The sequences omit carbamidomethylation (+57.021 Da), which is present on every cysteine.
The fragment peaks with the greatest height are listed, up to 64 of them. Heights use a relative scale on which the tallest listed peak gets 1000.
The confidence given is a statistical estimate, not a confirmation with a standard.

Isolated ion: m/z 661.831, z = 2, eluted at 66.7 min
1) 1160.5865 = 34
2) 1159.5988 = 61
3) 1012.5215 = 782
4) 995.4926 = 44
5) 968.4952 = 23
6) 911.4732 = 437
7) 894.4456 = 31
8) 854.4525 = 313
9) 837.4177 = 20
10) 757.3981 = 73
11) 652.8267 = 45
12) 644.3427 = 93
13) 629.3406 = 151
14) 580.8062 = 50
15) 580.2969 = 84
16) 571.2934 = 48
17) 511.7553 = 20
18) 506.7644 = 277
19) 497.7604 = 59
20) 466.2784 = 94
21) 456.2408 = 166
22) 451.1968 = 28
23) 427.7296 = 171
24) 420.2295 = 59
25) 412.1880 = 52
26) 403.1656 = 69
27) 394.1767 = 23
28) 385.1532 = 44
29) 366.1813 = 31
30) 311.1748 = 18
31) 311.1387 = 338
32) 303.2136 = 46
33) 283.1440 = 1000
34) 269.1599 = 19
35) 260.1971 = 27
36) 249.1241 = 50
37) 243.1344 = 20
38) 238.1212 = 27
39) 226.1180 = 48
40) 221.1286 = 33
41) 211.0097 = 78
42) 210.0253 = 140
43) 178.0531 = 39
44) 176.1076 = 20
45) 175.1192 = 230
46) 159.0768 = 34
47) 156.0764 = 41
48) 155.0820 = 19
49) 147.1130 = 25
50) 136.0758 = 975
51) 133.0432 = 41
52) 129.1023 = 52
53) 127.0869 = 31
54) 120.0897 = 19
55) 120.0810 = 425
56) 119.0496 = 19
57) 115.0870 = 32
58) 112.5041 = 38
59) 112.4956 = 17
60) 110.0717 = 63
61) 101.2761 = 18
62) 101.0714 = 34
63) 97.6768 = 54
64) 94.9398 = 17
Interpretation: YFTGPQYYKR
Confidence in the match: 0.99
Matched intensity: 83% | Cleavages seen: 9 of 9 | Measured neutral mass: 1321.647 Da | Residues whose order the peaks leave open: none
Peaks accounted for: a2 at 283.1440, immonium Y at 136.0758, y8 at 1012.5215, y7 at 911.4732, immonium F at 120.0810, b2 at 311.1387, y6 at 854.4525, y8 2+ at 506.7644, y1 at 175.1192, y6 2+ at 427.7296, y7 2+ at 456.2408, y4 at 629.3406, y3 at 466.2784, y9 2+ at 580.2969, y5 at 757.3981, y9 at 1159.5988, y8-H2O 2+ at 497.7604, b3 at 412.1880, internal-FT at 249.1241, internal-PQ at 226.1180, y9-H2O 2+ at 571.2934, y2 at 303.2136, parent-H2O 2+ at 652.8267, y8-NH3 at 995.4926, immonium Q at 101.0714, internal-TG at 159.0768, internal-FT-CO at 221.1286, y7-NH3 at 894.4456, internal-GP-CO at 127.0869, b4-H2O at 451.1968, b3-H2O at 394.1767, y6-NH3 at 837.4177, internal-GP at 155.0820

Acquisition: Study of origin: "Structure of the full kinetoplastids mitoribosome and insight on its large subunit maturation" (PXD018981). Species listed for the study: Leishmania tarentolae and Trypanosoma cruzi cruzi. The proteins had been digested by trypsin. Recorded with HCD fragmentation (instrument: Q Exactive).